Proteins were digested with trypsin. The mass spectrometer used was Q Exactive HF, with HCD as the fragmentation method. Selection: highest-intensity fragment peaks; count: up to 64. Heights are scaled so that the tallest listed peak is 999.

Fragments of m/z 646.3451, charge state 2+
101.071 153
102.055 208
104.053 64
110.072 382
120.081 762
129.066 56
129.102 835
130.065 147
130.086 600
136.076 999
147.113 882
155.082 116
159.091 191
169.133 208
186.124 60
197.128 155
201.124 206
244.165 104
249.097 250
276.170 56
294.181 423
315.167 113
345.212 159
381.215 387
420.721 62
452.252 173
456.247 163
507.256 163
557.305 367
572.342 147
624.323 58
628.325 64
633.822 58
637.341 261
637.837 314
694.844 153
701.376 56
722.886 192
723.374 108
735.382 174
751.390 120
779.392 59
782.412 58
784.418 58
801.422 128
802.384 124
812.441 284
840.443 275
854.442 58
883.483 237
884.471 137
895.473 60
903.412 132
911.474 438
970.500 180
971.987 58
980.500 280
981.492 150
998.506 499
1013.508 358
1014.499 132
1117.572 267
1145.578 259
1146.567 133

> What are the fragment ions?
147.113 y1 +K | 294.181 y2 +F | 381.215 y3 +S | 452.252 y4 +A | 735.382 y6 +PW | 557.305 b5 | 840.443 b7 +PW | 420.721 b7^2 | 911.474 b8 +A | 456.247 b8^2 | 998.506 b9 +S | 1145.578 b10 +F | 129.102 y1-18 | 130.086 y1-17 | 276.170 y2-18 | 1117.572 y10-18 | 980.500 b9-18 | 981.492 b9-17 | 812.441 a7 | 883.483 a8 | 637.341 p-18^2 | 637.837 p-17^2 | 102.055 immonium E | 120.081 immonium F | 159.091 immonium W

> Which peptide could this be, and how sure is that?
REGITPWASFK, 0.99

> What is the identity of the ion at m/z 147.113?
Ion y1 is the peak at m/z 147.113: the last residue (K), charge 1+.